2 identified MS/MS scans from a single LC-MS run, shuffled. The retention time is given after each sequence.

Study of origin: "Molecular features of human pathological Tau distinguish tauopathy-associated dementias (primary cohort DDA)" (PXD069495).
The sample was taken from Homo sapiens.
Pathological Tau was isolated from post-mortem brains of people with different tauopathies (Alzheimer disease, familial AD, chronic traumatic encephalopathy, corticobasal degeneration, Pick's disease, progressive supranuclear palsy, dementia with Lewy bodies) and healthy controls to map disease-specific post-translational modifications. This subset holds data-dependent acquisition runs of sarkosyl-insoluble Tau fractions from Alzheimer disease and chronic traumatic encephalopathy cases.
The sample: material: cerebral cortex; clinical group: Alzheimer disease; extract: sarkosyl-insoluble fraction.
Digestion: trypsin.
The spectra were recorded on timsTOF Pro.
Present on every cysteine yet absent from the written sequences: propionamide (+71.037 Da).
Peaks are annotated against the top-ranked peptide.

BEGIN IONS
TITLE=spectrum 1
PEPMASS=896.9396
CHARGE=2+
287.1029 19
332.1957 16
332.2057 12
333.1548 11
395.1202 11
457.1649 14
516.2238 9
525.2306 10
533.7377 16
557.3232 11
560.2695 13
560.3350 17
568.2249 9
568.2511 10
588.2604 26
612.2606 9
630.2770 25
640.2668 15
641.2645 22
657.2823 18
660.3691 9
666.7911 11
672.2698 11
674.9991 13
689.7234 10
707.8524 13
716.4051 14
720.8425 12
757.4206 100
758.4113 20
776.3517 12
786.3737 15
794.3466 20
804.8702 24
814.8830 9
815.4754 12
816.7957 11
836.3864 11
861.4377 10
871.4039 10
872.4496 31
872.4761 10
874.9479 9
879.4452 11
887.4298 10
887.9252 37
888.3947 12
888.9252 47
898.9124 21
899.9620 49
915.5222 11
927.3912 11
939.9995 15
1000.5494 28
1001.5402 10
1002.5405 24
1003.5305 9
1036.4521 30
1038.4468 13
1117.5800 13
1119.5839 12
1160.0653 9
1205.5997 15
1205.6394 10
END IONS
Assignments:
ion	m/z
y3 +QGK	332.1957
y6 +TNL	660.3691
y7 +P	757.4206
y8 +D	872.4496
y9 +K	1000.5494
y14^2	804.8702
b5	516.2238
b6 +N	630.2770
b9 +YKD	1036.4521
b6-H2O	612.2606
b14-H2O^2	786.3737
b15-H2O^2	814.8830
precursor-H2O^2	887.9252
ID: IASDENYKDPTNLQGK
P(correct): 99%
Other possibilities: none close
RT: 44.2 min

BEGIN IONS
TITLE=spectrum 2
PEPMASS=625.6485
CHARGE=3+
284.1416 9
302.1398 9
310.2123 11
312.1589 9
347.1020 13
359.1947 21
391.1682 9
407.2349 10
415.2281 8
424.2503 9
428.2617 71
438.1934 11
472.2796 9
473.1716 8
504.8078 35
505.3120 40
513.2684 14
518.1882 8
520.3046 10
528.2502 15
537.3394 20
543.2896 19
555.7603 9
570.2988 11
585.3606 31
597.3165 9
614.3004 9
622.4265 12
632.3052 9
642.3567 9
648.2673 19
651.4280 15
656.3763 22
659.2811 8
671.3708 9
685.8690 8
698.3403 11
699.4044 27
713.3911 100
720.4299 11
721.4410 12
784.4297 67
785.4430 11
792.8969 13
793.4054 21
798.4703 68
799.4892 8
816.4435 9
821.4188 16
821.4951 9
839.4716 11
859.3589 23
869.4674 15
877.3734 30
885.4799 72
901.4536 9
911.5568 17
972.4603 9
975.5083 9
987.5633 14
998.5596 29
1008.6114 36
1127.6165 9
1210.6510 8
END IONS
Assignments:
ion	m/z
y4	428.2617
y5 +D	543.2896
y6 +L	656.3763
y7 +G	713.3911
y8 +A	784.4297
y9 +T	885.4799
y10 +I	998.5596
b3 +CGD	347.1020
b6 +STL	648.2673
b8 +TQ	877.3734
y12-NH3	1210.6510
b8-H2O	859.3589
ID: CGDSTLTQITAGLDPVGR
P(correct): 99%
Other possibilities: none close
RT: 76.5 min